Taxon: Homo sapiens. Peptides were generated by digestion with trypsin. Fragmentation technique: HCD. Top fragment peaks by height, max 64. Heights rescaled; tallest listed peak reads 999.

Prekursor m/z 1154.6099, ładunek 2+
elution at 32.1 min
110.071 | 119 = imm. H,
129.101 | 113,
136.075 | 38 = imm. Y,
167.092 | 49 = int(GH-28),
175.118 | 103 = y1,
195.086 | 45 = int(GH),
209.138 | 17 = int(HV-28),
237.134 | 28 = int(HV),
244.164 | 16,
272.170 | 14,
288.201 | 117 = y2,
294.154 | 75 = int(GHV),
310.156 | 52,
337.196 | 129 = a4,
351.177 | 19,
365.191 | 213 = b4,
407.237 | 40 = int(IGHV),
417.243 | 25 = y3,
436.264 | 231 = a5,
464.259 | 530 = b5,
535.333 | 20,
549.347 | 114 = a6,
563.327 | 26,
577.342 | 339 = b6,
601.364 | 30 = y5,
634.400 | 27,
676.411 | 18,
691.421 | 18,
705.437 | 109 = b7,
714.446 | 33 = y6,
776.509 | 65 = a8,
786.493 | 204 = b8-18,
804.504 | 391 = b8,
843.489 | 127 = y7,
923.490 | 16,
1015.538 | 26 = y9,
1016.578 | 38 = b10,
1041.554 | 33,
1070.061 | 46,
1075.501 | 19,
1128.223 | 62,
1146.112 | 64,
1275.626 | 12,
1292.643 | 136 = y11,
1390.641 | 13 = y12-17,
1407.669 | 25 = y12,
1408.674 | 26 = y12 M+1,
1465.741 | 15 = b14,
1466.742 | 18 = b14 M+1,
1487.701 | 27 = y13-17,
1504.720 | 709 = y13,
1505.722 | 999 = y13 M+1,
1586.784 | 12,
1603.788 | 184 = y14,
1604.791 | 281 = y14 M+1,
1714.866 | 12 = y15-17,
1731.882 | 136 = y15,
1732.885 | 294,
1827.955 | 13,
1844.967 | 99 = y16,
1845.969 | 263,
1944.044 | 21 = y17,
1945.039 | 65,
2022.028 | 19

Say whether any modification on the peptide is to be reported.
No modifications to list.

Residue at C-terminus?
Arginine, written R.

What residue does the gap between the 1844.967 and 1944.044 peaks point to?
For a gap of 99.077, the match is valine (V), with residue mass 99.068.

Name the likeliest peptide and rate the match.
1. GIGHVIKVPDNYGDEIAIELR, probability 99%

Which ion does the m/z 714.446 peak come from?
That peak, m/z 714.446, is y6: the last 6 residues (IAIELR), charge 1+.

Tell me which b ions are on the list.
b4, b5, b6, b7, b8, b10 and b14.

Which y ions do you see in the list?
y1, y2, y3, y5, y6, y7, y9, y11, y12, y13, y14, y15, y16 and y17.

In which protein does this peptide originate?
Regulator of nonsense transcripts 1 (UPF1, Q92900), residues 387 to 407.